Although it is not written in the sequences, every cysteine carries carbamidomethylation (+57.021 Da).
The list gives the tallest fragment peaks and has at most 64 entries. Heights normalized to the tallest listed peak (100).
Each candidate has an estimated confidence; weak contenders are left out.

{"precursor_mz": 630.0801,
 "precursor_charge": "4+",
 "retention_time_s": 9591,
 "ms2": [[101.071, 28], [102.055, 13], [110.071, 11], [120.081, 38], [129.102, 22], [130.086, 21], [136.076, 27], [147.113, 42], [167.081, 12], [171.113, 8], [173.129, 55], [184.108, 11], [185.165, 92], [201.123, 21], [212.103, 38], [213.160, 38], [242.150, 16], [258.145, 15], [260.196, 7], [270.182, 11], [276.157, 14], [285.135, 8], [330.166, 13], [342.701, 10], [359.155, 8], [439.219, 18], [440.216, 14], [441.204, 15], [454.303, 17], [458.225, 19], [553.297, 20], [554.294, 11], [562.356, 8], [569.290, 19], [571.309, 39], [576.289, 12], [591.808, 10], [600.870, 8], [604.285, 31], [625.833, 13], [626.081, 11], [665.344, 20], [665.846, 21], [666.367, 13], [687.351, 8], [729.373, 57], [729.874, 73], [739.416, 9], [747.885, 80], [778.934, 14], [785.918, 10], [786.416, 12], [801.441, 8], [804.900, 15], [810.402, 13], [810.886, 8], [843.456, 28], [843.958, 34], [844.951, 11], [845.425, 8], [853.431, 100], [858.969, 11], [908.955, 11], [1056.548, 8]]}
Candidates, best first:
- QTEVLLQPNPNARIEEFVYEK, probability 90%
Theoretical neutral mass: 2516.2911 Da; Error: +0.1 ppm; Cleavages seen: 9 of 20; Protein match: Endophilin-B1 (SH3GLB1, Q9Y371); Neutral mass: 2516.291 Da
Labelled peaks:
101.071: a1
102.055: E immonium
120.081: F immonium
129.102: y1-H2O
130.086: y1-NH3
136.076: Y immonium
147.113: y1
185.165: int(VL-CO)
212.103: b2-H2O
213.160: int(VL)
242.150: int(LQ)
258.145: y2-H2O
276.157: y2
330.166: int(TEV)
359.155: b3
439.219: y3
440.216: b4-H2O
454.303: int(VLLQ)
458.225: b4
553.297: b5-H2O
569.290: y14³⁺
571.309: b5
747.885: y12²⁺
778.934: b14-H2O²⁺
804.900: y13²⁺
843.456: b15-H2O²⁺
843.958: b15-H2O²⁺ iso1
853.431: y14²⁺
908.955: y15-NH3²⁺

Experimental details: This sample is of Homo sapiens origin. Recorded for this sample: material: colorectal tissue, microdissected cells (FFPE); clinical group: adenoma. Protein cleavage by trypsin. The experiment used HCD for fragmentation.